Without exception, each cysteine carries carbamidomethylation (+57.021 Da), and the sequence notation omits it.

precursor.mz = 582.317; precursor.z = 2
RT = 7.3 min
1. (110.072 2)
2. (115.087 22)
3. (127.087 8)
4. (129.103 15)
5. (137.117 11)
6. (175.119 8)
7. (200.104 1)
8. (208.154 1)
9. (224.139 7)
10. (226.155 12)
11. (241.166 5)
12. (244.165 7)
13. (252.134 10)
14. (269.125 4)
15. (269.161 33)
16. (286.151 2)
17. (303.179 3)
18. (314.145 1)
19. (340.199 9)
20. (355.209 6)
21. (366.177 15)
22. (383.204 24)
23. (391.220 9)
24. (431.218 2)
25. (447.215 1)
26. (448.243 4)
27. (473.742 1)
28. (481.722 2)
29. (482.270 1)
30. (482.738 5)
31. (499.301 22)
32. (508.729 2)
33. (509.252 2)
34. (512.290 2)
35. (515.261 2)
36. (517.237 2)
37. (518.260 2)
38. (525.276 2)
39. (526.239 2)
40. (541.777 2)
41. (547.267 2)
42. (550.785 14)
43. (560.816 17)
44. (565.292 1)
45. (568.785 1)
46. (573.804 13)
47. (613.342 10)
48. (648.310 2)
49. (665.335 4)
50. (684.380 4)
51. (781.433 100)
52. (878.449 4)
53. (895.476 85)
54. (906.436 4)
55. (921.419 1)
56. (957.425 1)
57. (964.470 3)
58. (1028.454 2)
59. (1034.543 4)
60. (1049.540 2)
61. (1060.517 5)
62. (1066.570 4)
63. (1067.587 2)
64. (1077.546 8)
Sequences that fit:
1. (carb)-PKNPANPVQR (99%)
Elemental formula: C49H82N18O15
Monoisotopic mass: 1162.6207 Da
Labelled peaks: 175.119 y(1) | 303.179 y(2) | 499.301 y(4) | 613.342 y(5) | 684.380 y(6) | 781.433 y(7) | 391.220 y(7) 2+ | 895.476 y(8) | 448.243 y(8) 2+ | 512.290 y(9) 2+ | 269.161 b(2) | 383.204 b(3) | 665.335 b(6) | 286.151 y(2)-NH3 | 482.270 y(4)-NH3 | 878.449 y(8)-NH3 | 252.134 b(2)-NH3 | 366.177 b(3)-NH3 | 648.310 b(6)-NH3 | 241.166 a(2) | 355.209 a(3) | 573.804 p-NH3 2+ | 340.199 internal KNP

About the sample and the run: Biological source: Homo sapiens. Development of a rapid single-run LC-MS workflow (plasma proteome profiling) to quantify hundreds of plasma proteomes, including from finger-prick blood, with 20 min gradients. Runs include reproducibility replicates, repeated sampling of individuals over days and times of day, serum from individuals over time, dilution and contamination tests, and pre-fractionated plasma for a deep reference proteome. The protease used was trypsin. MS/MS fragmentation: HCD.